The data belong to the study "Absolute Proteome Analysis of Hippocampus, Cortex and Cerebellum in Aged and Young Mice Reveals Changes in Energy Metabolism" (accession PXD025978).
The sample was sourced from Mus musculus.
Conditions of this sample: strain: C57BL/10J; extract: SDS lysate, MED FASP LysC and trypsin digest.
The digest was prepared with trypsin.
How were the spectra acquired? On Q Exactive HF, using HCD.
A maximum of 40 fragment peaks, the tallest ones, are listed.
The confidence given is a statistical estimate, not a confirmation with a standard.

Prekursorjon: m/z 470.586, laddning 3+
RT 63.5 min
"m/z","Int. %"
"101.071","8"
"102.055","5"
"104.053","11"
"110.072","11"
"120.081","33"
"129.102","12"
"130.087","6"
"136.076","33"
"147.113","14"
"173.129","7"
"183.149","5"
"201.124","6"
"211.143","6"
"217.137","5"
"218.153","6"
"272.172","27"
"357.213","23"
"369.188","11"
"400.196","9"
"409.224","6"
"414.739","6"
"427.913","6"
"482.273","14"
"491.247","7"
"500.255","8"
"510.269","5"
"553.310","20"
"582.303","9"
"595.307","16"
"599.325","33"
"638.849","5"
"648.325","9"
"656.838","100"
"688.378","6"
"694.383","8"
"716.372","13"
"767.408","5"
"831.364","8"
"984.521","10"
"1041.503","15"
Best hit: unassigned
Neutral mass: 1408.736 Da